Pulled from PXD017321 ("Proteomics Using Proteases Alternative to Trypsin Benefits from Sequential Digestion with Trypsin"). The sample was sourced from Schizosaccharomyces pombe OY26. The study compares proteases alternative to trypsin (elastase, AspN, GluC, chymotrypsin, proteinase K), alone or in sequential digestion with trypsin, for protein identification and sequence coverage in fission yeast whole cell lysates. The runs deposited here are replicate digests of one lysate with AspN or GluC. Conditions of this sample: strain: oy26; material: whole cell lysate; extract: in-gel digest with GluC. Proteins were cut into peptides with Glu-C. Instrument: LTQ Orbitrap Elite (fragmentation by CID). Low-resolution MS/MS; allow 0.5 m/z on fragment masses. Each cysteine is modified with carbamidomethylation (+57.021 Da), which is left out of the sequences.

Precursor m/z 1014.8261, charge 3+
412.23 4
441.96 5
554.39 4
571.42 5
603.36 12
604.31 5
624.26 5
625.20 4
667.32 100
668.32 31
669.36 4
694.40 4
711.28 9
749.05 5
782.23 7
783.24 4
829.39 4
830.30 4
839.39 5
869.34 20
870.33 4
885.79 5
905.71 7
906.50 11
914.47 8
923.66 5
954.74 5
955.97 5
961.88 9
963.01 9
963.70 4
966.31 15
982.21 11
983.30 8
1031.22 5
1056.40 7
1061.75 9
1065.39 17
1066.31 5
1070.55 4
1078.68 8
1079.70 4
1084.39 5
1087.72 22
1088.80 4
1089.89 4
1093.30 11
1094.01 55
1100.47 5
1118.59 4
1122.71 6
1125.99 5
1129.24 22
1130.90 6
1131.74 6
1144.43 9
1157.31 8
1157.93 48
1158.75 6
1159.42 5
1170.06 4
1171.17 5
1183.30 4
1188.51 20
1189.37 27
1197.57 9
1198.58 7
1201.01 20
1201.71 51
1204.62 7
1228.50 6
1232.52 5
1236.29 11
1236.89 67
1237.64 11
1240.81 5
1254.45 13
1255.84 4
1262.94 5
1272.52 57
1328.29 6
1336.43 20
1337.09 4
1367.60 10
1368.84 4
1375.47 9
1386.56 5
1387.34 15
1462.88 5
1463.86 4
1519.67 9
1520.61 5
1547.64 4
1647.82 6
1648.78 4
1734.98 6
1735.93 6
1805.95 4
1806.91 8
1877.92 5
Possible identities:
#1 AAQTQAASGAGGFNPFAKLGSQLSDPKFM[Oxidation]E | 99%
Modifications: oxidation on M29
Precursor mass error: +0.4 ppm
Matched intensity: 56%
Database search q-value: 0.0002
Order not shown by the fragments: A1-Q3, G12-F13, P15-A17, S21-Q22, P26-E30
What each peak is:
667.32: y5
782.23: y6
869.34: y7
982.21: y8
1197.57: y10
1254.45: y11
1367.60: y12
1065.39: y19²⁺
1094.01: y20²⁺
1129.24: y21²⁺
1157.93: y22²⁺
1201.01: y23²⁺
1272.52: y25²⁺
1336.43: y26²⁺
1386.56: y27²⁺
571.42: b6
1118.59: b13
1232.52: b14
1547.64: b17
923.66: b20²⁺
1087.72: b23²⁺
1188.51: b25²⁺
624.26: b7-H2O
711.28: b8-H2O
839.39: b10-H2O
1100.47: b13-H2O
1236.89: y24²⁺ or b26²⁺
668.32: y5 iso1
783.24: y6 iso1
870.33: y7 iso1
983.30: y8 iso1
1198.58: y10 iso1